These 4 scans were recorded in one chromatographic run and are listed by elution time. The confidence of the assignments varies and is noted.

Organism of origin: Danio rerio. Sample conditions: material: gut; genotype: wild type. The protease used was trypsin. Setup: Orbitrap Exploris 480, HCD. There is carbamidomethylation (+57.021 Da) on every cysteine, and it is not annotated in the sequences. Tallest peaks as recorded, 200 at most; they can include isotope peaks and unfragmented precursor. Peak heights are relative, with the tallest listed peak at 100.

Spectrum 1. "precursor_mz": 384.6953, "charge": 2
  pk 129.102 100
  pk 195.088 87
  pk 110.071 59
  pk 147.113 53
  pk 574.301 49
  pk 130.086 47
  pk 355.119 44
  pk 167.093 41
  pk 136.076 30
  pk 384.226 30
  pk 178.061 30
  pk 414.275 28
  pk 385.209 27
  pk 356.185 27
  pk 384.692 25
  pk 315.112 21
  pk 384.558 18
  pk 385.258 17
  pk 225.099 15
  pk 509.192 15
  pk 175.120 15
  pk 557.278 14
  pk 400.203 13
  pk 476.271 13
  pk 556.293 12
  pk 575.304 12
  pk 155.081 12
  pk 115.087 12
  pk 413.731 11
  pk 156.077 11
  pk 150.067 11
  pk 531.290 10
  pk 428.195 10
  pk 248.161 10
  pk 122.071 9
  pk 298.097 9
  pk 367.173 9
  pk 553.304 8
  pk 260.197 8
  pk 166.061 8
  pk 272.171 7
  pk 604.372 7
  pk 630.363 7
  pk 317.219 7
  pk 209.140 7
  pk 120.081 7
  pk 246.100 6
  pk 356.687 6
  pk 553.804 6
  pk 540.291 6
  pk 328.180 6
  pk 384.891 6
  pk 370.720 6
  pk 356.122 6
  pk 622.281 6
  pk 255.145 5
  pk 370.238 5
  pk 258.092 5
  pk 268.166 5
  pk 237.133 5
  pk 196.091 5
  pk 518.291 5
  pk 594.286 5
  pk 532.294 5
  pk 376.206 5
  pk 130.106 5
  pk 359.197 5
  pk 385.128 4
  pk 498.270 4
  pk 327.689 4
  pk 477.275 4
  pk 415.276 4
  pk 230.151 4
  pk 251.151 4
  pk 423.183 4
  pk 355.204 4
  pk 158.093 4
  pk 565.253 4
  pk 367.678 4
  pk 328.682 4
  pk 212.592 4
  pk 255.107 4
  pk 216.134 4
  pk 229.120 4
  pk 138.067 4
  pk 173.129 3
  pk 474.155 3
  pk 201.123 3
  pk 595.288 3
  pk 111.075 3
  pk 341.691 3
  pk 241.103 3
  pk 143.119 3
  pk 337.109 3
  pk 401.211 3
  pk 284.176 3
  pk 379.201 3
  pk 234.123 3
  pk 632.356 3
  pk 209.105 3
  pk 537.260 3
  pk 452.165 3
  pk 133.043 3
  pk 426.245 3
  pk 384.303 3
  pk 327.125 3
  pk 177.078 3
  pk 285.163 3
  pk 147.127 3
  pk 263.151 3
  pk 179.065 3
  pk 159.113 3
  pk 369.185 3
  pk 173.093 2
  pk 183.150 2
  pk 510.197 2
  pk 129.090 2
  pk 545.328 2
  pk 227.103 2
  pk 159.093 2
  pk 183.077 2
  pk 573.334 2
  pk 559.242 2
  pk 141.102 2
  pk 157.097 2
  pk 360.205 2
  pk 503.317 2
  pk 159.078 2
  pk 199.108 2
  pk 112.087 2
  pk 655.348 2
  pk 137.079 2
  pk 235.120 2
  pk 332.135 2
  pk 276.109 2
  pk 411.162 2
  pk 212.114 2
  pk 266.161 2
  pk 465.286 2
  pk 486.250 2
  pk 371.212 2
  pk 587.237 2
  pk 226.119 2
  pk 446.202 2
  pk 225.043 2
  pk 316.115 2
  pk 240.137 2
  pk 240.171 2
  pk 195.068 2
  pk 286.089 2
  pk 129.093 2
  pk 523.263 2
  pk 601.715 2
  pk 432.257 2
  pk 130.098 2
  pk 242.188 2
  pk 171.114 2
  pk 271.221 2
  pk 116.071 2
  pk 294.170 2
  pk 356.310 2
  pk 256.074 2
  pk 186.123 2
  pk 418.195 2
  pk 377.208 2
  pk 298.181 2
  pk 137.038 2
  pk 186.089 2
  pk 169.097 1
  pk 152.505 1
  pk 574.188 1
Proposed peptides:
#1 GHCPGLK - 99%
Fragment assignments:
110.071	imm(H)
111.075	imm(H) isotope
129.102	y(1)-H2O
130.086	y(1)-NH3
130.106	y(1)-H2O isotope
133.043	imm(C(cam))
143.119	int(GL-CO)
147.113	y(1)
155.081	int(PG)
167.093	a(2)
171.114	int(GL)
177.078	b(2)-H2O
195.088	b(2)
196.091	b(2) isotope
242.188	y(2)-H2O
246.100	b(5)-H2O++
258.092	int(CP)
260.197	y(2)
268.166	int(PGL)
298.097	int(HC)
315.112	int(CPG)
316.115	int(CPG) isotope
317.219	y(3)
327.125	a(3)
337.109	b(3)-H2O
355.119	b(3)
356.122	b(3) isotope
356.185	y(6)++
356.687	y(6)++ isotope
384.692	precursor++
414.275	y(4)
415.276	y(4) isotope
428.195	int(CPGL)
452.165	b(4)
509.192	b(5)
510.197	b(5) isotope
557.278	y(5)-NH3
574.301	y(5)
575.304	y(5) isotope
594.286	a(6)
595.288	a(6) isotope
622.281	b(6)

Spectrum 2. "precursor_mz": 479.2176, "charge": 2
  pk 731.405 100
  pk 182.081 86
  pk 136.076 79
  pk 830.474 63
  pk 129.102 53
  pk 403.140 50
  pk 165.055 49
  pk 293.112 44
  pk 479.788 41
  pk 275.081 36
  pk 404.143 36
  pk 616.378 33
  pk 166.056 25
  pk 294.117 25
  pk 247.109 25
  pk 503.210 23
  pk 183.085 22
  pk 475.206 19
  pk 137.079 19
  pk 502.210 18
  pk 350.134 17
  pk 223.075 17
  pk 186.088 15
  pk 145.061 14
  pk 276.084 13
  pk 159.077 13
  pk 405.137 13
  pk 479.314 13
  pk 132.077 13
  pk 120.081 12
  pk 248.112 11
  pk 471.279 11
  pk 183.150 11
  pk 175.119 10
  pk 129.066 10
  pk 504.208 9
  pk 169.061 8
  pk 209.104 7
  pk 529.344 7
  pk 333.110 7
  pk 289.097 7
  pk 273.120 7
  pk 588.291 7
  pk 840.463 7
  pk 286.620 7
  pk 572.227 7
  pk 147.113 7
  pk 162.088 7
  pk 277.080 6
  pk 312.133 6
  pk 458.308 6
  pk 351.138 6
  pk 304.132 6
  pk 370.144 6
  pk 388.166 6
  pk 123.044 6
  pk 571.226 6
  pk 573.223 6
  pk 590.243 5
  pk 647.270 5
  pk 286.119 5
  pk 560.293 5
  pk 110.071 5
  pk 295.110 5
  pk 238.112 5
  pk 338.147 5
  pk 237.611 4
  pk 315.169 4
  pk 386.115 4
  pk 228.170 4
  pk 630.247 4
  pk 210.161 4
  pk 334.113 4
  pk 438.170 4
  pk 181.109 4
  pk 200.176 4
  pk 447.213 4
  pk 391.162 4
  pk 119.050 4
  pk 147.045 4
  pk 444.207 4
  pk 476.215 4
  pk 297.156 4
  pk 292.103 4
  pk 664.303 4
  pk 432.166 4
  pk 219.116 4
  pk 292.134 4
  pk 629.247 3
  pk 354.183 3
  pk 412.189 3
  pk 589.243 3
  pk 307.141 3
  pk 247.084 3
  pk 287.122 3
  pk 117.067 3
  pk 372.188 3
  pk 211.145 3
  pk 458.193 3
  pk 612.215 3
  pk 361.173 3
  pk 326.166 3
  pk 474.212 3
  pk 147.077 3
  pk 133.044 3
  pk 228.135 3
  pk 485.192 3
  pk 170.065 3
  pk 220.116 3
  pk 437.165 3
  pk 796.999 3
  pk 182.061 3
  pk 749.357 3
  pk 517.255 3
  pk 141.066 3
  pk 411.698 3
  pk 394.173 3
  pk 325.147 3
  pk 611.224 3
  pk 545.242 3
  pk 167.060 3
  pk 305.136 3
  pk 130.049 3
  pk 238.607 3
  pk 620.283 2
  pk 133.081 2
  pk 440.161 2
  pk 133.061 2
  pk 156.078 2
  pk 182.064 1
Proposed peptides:
#1 AHEHIFGM(ox) - 60%
Fragment assignments:
110.071	imm(H)
120.081	imm(F)
159.077	y(2)-CH4SO
166.056	y(1)
167.060	y(1) isotope
181.109	a(2)
209.104	b(2)
223.075	y(2)
338.147	b(3)
370.144	y(3)
447.213	a(4)
475.206	b(4)
560.293	a(5)
588.291	b(5)
620.283	y(5)

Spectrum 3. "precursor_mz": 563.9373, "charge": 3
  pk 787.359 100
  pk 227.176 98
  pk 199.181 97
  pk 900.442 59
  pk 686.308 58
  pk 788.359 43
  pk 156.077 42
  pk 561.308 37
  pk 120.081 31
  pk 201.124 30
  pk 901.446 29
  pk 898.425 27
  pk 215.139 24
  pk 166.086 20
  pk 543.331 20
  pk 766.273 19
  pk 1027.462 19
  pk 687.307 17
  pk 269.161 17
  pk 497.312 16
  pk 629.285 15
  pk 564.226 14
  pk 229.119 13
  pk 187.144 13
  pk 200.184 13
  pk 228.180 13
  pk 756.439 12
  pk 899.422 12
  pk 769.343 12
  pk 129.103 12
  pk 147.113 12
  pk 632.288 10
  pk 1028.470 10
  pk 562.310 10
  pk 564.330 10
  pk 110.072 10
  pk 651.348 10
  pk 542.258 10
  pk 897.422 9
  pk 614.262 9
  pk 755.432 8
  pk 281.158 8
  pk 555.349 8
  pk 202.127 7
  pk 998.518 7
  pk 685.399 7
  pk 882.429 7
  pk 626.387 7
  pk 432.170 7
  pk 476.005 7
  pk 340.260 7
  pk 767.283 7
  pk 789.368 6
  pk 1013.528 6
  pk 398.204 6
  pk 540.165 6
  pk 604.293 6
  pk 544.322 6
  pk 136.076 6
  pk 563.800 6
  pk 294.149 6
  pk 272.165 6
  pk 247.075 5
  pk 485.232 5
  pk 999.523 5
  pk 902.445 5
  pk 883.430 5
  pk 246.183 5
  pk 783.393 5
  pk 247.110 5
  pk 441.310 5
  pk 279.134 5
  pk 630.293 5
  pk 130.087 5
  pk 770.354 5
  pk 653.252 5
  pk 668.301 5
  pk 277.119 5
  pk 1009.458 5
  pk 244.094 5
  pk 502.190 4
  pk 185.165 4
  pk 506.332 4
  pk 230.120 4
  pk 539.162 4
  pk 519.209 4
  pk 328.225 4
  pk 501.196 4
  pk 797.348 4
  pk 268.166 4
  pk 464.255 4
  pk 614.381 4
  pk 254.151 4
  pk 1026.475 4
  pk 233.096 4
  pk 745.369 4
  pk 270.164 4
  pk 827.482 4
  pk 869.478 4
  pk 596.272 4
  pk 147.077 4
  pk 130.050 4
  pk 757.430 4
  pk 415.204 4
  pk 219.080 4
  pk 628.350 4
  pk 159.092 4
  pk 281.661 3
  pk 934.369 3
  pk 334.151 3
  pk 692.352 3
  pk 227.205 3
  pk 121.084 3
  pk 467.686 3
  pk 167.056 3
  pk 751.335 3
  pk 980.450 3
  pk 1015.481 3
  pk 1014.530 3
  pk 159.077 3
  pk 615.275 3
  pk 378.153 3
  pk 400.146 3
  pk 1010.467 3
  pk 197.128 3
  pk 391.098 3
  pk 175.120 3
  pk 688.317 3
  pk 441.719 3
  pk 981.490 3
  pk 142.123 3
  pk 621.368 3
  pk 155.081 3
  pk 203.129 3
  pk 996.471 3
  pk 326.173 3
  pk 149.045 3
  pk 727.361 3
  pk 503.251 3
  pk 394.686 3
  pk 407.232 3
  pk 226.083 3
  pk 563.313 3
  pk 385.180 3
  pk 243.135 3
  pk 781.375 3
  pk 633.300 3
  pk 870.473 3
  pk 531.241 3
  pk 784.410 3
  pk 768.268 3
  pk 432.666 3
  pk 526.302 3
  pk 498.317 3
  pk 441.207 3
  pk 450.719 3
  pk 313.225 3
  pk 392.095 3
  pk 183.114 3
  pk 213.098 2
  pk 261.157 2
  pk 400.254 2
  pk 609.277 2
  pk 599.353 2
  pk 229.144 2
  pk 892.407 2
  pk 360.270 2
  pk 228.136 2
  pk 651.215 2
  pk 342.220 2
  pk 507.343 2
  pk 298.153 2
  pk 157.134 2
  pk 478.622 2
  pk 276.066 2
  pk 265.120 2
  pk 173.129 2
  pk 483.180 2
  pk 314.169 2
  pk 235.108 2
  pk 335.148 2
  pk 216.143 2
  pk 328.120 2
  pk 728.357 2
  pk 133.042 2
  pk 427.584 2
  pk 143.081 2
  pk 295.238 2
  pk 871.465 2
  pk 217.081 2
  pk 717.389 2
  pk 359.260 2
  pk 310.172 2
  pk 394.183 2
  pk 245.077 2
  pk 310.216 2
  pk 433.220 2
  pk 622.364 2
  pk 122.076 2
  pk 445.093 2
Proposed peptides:
#1 MM(ox)VGDTDPAAAAPGTIR - 25%
#2 M(ox)MVGDTDPAAAAPGTIR - 15%
Fragment assignments under the best match:
175.120	y(1)
272.165	y(5)++
378.153	b(3)
526.302	y(5)-NH3
543.331	y(5)
685.399	y(7)
756.439	y(8)
766.273	b(7)
767.283	b(7) isotope
827.482	y(9)
934.369	b(9)

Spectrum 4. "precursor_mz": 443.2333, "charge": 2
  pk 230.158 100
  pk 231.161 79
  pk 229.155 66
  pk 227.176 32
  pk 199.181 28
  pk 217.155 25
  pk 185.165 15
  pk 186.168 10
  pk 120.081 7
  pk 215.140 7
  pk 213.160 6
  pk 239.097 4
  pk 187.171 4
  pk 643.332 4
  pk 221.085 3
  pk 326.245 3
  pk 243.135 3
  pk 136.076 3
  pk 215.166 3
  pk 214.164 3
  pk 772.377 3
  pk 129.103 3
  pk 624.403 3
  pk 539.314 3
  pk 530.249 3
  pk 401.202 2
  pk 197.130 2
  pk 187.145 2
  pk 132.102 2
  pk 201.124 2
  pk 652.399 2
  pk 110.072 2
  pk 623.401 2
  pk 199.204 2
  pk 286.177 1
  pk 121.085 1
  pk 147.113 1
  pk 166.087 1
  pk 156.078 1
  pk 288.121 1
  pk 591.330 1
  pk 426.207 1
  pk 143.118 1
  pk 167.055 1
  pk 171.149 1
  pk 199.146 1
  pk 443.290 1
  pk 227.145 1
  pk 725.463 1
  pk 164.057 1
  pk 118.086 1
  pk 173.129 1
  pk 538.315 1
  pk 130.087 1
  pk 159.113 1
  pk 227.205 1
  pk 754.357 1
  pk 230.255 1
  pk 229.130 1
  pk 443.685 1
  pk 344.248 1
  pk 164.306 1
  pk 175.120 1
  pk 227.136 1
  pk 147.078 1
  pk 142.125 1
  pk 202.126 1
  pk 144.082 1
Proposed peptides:
#1 IELEGPDI - 80%
Fragment assignments:
132.102	y(1)
215.140	a(2)
243.135	b(2)
401.202	y(4)
530.249	y(5)
643.332	y(6)
754.357	b(7)
772.377	y(7)